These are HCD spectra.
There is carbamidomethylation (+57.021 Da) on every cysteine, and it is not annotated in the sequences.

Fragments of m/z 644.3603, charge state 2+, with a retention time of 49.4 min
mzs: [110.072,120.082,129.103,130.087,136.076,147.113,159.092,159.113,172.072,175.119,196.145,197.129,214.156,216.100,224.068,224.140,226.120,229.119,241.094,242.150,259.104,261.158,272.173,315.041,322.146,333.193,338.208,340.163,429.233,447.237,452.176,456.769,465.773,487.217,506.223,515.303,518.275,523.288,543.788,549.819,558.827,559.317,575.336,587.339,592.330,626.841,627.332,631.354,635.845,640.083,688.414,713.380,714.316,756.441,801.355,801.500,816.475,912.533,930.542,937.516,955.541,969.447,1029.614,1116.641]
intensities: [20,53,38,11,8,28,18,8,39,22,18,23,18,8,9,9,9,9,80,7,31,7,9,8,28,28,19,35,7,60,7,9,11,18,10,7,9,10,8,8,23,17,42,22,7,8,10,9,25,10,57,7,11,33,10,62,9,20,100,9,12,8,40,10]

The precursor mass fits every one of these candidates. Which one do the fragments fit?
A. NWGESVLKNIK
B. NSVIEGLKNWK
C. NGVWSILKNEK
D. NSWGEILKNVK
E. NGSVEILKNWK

Selected: E, NGSVEILKNWK. Matches among the b and y ions: 2 for A, 7 for B, 5 for C, 2 for D and 17 for E.

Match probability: 99%
Matched peaks: 129.103: y1-H2O | 130.087: y1-NH3 | 147.113: y1 | 159.092: imm(W) | 172.072: b2 | 229.119: internal VE | 241.094: b3-H2O | 259.104: b3 | 333.193: y2 | 340.163: b4-H2O | 429.233: internal SVEI | 447.237: y3 | 456.769: y7-H2O++ | 465.773: y7++ | 487.217: b5 | 515.303: y8++ | 549.819: y9-H2O++ | 558.827: y9++ | 575.336: y4 | 587.339: y10++ | 635.845: precursor-NH3++ | 688.414: y5 | 713.380: b7 | 801.500: y6 | 912.533: y7-H2O | 930.542: y7 | 937.516: b9-H2O | 1029.614: y8 | 1116.641: y9